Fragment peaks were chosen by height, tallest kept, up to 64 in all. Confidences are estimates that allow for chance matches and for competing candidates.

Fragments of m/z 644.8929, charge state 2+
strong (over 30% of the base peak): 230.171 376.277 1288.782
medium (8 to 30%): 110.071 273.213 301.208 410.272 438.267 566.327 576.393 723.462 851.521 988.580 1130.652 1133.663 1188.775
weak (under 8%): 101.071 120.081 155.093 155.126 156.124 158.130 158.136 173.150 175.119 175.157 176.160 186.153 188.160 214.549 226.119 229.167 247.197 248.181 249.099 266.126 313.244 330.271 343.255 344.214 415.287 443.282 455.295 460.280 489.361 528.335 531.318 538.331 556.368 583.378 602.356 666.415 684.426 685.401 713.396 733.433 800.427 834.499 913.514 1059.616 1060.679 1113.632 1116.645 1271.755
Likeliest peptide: [TMT6plex]-AHQFSIK[TMT6plex] (prob. 99%)
Elemental formula: C54[13C]8H99N13[15N]2O14 | Theoretical neutral mass: 1287.7705 Da | Intensity explained: 65% | Bonds covered: 6 of 6 | Source protein: Serine/threonine-protein kinase MRCK beta (CDC42BPB, Q9Y5S2) | Residues: 1025-1031 | Order not fixed by the main ion series: none
Marked peaks:
immonium Q	101.071
immonium H	110.071
immonium F	120.081
tag ion	230.171
a1	273.213
b1	301.208
y1	376.277
a2	410.272
b2	438.267
y2	489.361
a3	538.331
b3	566.327
y3	576.393
a4	685.401
b4	713.396
y4	723.462
b5	800.427
y5-NH3	834.499
y5	851.521
b6	913.514
y6	988.580
parent	1288.782

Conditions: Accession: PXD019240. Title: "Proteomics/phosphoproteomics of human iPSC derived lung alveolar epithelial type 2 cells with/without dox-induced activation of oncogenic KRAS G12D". Sample species: Homo sapiens. Experimental condition: strain: iPSC line with NKX2-1 GFP and SFTPC tdTomato reporters; material: iPSC-derived alveolar epithelial type 2 cells; genotype: doxycycline-inducible KRAS G12D in AAVS1; extract: whole proteome; tmt mix: doxycycline vs vehicle. Proteins were subjected to digestion with trypsin. Spectra were acquired on Q Exactive HF-X. Fragment m/z values are singly charged equivalents where a charge could be assigned, and as recorded otherwise.